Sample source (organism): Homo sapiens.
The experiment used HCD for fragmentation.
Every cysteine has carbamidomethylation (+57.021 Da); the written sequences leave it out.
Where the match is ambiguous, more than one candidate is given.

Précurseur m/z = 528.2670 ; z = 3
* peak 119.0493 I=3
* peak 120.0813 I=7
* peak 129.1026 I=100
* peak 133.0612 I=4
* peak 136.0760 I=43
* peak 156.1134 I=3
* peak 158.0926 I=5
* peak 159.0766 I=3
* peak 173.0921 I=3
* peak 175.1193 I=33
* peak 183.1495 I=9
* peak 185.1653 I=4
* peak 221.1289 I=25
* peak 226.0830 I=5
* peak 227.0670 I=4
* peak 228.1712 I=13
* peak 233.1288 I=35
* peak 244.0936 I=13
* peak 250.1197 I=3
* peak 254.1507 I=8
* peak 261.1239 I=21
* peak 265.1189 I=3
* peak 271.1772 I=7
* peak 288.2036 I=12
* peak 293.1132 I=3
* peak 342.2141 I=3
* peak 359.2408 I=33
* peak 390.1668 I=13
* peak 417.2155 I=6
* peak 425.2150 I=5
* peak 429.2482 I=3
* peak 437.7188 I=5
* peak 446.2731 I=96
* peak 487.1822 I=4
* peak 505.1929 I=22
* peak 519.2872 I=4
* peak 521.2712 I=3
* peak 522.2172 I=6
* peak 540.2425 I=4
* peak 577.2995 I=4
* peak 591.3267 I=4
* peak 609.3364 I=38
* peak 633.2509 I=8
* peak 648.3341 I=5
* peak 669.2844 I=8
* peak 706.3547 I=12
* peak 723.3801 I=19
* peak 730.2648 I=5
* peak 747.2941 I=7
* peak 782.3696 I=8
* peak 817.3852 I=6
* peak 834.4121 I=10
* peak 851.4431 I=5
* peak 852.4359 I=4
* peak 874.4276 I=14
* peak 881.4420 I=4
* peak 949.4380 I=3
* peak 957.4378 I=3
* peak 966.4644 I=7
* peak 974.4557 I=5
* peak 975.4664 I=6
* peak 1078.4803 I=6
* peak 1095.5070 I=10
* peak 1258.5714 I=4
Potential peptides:
#1 VKPYEDQNYSALR, firm
PTMs: none
Elemental formula: C70H107N19O23
Monoisotopic mass: 1581.7787 Da
Explained intensity: 66%
Protein: Calpain-5 (CAPN5, O15484)
Taxon: Homo sapiens
Measured neutral mass: 1581.779 Da
Residues whose order the peaks leave open: V1-K2
Ions assigned: 175.1193 [y1], 288.2036 [y2], 359.2408 [y3], 446.2731 [y4], 609.3364 [y5], 723.3801 [y6], 851.4431 [y7], 966.4644 [y8], 1095.5070 [y9], 1258.5714 [y10], 228.1712 [b2], 974.4557 [b8], 158.0926 [y1-NH3], 271.1772 [y2-NH3], 342.2141 [y3-NH3], 429.2482 [y4-NH3], 591.3267 [y5-H2O], 706.3547 [y6-NH3], 834.4121 [y7-NH3], 417.2155 [y7-H2O(2+)], 949.4380 [y8-NH3], 1078.4803 [y9-NH3], 957.4378 [b8-NH3], 159.0766 [int SA], 233.1288 [int PY-CO], 244.0936 [int DQ], 261.1239 [int PY], 265.1189 [int YE-CO], 293.1132 [int YE], 390.1668 [int PYE], 487.1822 [int EDQN], 505.1929 [int PYED], 633.2509 [int PYEDQ], 747.2941 [int PYEDQN], 136.0760 [immonium Y], 975.4664 [b8 M+1]